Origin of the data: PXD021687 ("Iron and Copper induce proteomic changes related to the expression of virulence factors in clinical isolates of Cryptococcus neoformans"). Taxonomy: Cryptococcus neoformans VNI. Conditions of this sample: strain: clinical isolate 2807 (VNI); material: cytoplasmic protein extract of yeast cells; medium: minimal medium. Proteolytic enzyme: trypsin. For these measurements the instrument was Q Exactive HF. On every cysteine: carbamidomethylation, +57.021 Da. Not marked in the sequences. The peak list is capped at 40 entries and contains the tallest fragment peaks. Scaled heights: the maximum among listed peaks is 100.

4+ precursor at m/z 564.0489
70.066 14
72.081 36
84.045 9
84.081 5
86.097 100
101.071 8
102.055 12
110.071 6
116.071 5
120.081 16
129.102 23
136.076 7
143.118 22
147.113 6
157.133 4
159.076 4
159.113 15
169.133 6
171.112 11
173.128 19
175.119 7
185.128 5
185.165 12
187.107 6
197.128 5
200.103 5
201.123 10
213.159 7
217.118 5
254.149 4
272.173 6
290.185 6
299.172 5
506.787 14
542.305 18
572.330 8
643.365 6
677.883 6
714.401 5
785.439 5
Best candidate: GLKNDNQEASIAGAVAAAHFIR
Estimated probability: 0.90
Runners-up: none in contention
PTMs: none
Monoisotopic mass: 2252.1662 Da
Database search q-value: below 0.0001
Source protein: Fructose-bisphosphate aldolase (CNAG_06770, J9VI18)
Measured neutral mass: 2252.166 Da
Order taken from the database: G1-L2, K3-E8, A9-I11, G13-V15, H19-I21
Labelled peaks:
| m/z | ion |
|---|---|
| 72.081 | Imm-V |
| 84.045 | Imm-E-H2O |
| 84.081 | Imm-K-NH3 |
| 86.097 | Imm-L/I |
| 101.071 | Imm-Q |
| 102.055 | Imm-E |
| 110.071 | Imm-H |
| 120.081 | Imm-F |
| 143.118 | a2 |
| 157.133 | internal IA-CO |
| 159.076 | internal AS |
| 171.112 | b2 |
| 173.128 | internal SI-CO |
| 175.119 | y1 |
| 185.128 | internal IA |
| 200.103 | internal AGA |
| 201.123 | internal SI |
| 299.172 | internal AGAV |
| 506.787 | y10 2+ |
| 542.305 | y11 2+ |
| 572.330 | y4 |
| 643.365 | y5 |
| 677.883 | y14 2+ |
| 714.401 | y6 |
| 785.439 | y7 |